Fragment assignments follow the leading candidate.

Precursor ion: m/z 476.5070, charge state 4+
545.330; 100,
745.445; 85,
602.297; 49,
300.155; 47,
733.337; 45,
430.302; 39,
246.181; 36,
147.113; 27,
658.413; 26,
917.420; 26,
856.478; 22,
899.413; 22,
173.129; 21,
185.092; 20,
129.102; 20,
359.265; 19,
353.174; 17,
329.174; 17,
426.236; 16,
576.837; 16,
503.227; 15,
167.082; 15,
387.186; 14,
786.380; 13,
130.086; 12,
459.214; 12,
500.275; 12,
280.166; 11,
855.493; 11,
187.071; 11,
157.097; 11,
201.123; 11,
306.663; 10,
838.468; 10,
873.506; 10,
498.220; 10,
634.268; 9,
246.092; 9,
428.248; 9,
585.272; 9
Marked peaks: 147.113 is y1 | 246.181 is y2 | 359.265 is y3 | 430.302 is y4 | 545.330 is y5 | 658.413 is y6 | 745.445 is y7 | 873.506 is y8 | 246.092 is b2 | 503.227 is b4 | 602.297 is b5 | 733.337 is b6 | 917.420 is b8 | 459.214 is b8++ | 129.102 is y1-H2O | 130.086 is y1-NH3 | 855.493 is y8-H2O | 856.478 is y8-NH3 | 428.248 is y8-H2O++ | 576.837 is y11-H2O++ | 585.272 is b5-NH3 | 899.413 is b8-H2O | 157.097 is int PS-CO | 167.082 is int PS-H2O | 173.129 is int SI-CO | 185.092 is int PS | 187.071 is int DA | 201.123 is int SI | 300.155 is int LDA | 387.186 is int SLDA | 426.236 is int PSIQ
Top candidate: MNKEVMPSIQSLDALVK
Chance of being right: 99%
PTMs: none
From protein: Gastrokine-1 (GKN1, Q9NS71)
Residues: 86-102
Organism: Homo sapiens
Observed mass: 1901.999 Da

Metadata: Species: Homo sapiens. Enzyme used for proteolysis: trypsin. Fragmentation mode: HCD.